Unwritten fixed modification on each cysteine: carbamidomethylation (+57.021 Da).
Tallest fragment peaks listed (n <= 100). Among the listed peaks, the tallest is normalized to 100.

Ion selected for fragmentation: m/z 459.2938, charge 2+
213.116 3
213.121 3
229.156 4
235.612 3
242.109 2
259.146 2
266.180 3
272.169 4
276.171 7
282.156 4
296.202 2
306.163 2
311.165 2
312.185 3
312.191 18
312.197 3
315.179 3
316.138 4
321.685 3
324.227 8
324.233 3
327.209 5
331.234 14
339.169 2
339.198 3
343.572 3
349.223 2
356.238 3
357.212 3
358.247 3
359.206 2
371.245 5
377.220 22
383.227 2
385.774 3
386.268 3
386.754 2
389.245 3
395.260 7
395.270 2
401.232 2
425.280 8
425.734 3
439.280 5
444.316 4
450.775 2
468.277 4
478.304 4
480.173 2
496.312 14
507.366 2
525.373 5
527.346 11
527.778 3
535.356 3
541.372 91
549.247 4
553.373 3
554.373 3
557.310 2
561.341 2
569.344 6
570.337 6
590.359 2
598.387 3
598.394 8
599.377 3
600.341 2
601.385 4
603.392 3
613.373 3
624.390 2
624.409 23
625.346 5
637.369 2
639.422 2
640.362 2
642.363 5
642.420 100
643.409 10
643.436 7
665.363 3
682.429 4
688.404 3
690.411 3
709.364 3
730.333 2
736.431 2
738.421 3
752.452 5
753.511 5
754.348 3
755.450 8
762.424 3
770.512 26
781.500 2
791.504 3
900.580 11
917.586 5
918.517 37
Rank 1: FKTPIIAK
How sure: 99%
Modified residues: none
Chemical formula: C45H76N10O10
Calculated mass: 916.5746 Da
Error: -1.7 ppm
Matched intensity: 51%
Bond coverage: 5 of 7
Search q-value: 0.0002
Organism: Chryseobacterium nematophagum
Neutral mass: 916.573 Da
Order taken from the database: I6-K8
Labelled peaks: y6+ 642.42 | y5+ 541.37 | y7+ 770.51 | y6-H2O+ 624.41 | b3+ 377.22 | internal-TPI 312.19 | y3+ 331.23 | internal-PII 324.23 | internal-TPII 425.28 | b2+ 276.17 | b5-H2O+ 569.34 | b5-NH3+ 570.34 | parent+ 917.59 | b6-H2O+ 682.43 | y4+ 444.32 | b3-H2O+ 359.21 | b2-NH3+ 259.15 | a3+ 349.22

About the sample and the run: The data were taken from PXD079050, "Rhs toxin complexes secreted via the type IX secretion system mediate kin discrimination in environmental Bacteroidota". Material from Chryseobacterium nematophagum was analysed. Digestion protease: trypsin. The instrument in this experiment was timsTOF HT.